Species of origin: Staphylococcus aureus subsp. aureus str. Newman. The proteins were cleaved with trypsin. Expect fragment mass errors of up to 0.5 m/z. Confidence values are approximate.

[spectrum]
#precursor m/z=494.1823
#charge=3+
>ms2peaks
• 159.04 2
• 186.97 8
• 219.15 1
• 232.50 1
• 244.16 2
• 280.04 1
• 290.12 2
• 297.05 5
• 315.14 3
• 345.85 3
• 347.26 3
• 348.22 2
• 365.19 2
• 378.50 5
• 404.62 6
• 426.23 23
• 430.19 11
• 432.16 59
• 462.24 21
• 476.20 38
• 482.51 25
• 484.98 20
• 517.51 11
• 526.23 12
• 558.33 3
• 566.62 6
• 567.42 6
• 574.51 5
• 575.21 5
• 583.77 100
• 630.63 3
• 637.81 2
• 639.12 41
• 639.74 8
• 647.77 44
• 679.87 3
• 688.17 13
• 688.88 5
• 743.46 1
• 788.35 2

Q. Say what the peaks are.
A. 404.62 (y8^2+), 462.24 (y9^2+), 526.23 (y10^2+), 583.77 (y11^2+), 647.77 (y12^2+), 432.16 (y12^3+), 186.97 (b2), 315.14 (b3), 430.19 (b4), 558.33 (b5), 517.51 (y10-H2O^2+), 426.23 (y12-H2O^3+), 297.05 (b3-H2O), 159.04 (a2)

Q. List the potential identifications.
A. DAQDQDNDDHGGGH
Confidence: 99%
Other candidates: nothing close

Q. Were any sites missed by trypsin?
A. No missed sites.

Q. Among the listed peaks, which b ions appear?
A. b2, b3, b4 and b5.